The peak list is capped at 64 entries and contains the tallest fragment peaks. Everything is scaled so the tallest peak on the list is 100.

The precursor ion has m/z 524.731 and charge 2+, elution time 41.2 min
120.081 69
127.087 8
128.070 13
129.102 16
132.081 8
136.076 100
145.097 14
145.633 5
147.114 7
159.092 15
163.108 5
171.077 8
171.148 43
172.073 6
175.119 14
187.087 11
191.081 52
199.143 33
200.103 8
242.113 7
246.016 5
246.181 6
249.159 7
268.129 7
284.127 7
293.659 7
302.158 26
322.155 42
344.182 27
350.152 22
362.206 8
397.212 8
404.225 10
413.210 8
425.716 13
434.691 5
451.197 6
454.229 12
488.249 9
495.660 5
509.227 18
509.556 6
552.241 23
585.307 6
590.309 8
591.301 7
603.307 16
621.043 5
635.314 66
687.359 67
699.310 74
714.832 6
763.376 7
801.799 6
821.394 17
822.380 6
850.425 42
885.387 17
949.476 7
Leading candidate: YWFTM(+15.99)ER [0.98]
Modified residues: oxidation on M5 | Calculated monoisotopic mass: 1047.4484 Da | Share of listed intensity explained: 43% | Bond coverage: 5 of 6 | Source protein: V-type proton ATPase subunit S1 (Atp6ap1, O54715) | Residues: 332-338 | Organism: Rattus norvegicus
Interpreted peaks: 136.076 = Imm-Y, 699.310 = y5, 120.081 = Imm-F, 635.314 = y5-64, 322.155 = a2, 552.241 = y4, 350.152 = b2, 821.394 = y6-64, 885.387 = y6, 159.092 = Imm-W, 175.119 = y1, 451.197 = y3, 434.691 = y6-17^2+

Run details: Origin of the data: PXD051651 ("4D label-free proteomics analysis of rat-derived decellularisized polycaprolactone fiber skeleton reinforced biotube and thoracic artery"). Taxon: Rattus norvegicus. Decellularized scaffolds trypsin-digested; peptides separated on EASY-nLC 1000 nano-UHPLC, NSI ionization, analysed label-free (4D) on Orbitrap Exploris 480. Enzyme used for proteolysis: trypsin. Fragmentation type: HCD.